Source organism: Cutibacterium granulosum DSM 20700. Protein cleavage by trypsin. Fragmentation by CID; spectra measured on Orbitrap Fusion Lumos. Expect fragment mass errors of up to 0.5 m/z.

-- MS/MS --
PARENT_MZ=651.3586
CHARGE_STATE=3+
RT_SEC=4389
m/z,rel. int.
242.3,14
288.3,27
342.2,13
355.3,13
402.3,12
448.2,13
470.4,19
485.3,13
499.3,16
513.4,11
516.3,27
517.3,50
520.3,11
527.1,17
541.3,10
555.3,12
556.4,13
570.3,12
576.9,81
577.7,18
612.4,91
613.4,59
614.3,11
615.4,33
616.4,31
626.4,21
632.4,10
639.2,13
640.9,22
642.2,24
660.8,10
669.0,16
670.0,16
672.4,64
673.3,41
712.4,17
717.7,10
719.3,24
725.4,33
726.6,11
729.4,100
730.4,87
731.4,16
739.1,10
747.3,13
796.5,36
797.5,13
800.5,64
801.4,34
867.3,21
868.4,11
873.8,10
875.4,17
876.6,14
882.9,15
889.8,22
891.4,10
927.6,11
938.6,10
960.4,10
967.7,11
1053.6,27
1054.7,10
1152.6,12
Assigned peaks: 288.3 = y2 | 402.3 = y3 | 516.3 = y4 | 615.4 = y5 | 672.4 = y6 | 729.4 = y7 | 800.5 = y8 | 891.4 = y19++ | 242.3 = b3 | 355.3 = b4 | 541.3 = b6 | 725.4 = b8 | 796.5 = b9 | 938.6 = b11 | 1053.6 = b12 | 1152.6 = b13 | 576.9 = b13++ | 612.4 = b14++ | 719.3 = b17++ | 889.8 = b20++ | 712.4 = y7-NH3 | 513.4 = a6 | 626.4 = a7 | 640.9 = b15++ or y14-H2O++ | 726.6 = b8 isotope | 797.5 = b9 isotope | 801.4 = y8 isotope | 1054.7 = b12 isotope
Potential peptides:
1) VAALN(+0.98)ALAAAADVAGGVNNIR (98%)
Mods: deamidation on N5
Theoretical neutral mass: 1951.0487 Da
Backbone bonds with an ion: 16 of 20
Source protein: Endoribonuclease L-PSP (H641_04986, U1FCN7)
Organism: Cutibacterium granulosum